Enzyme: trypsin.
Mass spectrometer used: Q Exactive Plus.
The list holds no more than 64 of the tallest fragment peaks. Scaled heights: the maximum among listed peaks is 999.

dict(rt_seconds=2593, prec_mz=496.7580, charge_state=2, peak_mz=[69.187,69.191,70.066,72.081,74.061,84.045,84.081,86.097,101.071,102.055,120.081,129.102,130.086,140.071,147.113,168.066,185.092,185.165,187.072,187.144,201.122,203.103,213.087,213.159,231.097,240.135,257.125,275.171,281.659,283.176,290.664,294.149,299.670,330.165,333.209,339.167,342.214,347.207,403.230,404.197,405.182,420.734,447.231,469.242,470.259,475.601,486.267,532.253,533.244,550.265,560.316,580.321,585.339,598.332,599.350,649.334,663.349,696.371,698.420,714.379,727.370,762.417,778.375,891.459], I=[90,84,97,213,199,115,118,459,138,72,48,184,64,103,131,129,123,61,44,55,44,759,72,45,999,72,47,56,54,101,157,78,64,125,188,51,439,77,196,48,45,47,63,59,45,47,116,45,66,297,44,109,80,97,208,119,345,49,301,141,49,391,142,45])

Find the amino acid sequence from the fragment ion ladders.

Precursor m/z 496.7580 at 2+ works out to 991.501 Da neutral mass.

From a start of water plus a proton (19.018), the y ions read from the C-terminal end:
y1 147.113: +128.095 = K
y2 275.171: +128.058 = Q
y 403.230: +128.059 = a gap that fits Q, or A + G (order open)
y 550.265: +147.035 = M(+15.99)
y 663.349: +113.084 = L/I
y 762.417: +99.068 = V
y 891.459: +129.042 = E
Spacing between the final y ion and MH+: 101.05 = T

b ions: N-terminus first, starting mass one proton (1.007):
b2 231.097: +230.090 = a gap that fits E + T, or M + V (order open)
b3 330.165: +99.068 = V

Partial sequence: TEVLM[Oxidation]<gap 128.059>QK. I and L are not distinguished.

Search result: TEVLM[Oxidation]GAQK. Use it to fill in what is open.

128.059: GA, 128.059 by calculation
Its calculated mass is 991.501 Da, and the precursor gives 991.501.

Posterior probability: 0.99
Peak labels: 72.08 [imm. V], 74.06 [a1], 84.05 [imm. E-H2O], 84.08 [imm. K-NH3], 86.10 [imm. L/I], 101.07 [imm. Q], 102.06 [imm. E], 129.10 [y1-H2O], 130.09 [y1-NH3], 147.11 [y1], 185.17 [VL-CO internal], 203.10 [a2], 213.09 [b2-H2O], 213.16 [VL internal], 231.10 [b2], 257.13 [GAQ internal], 275.17 [y2], 330.17 [b3], 403.23 [y4], 486.27 [y5-CH4SO], 533.24 [y5-NH3], 550.27 [y5], 599.35 [y6-CH4SO], 663.35 [y6], 698.42 [y7-CH4SO], 762.42 [y7], 891.46 [y8]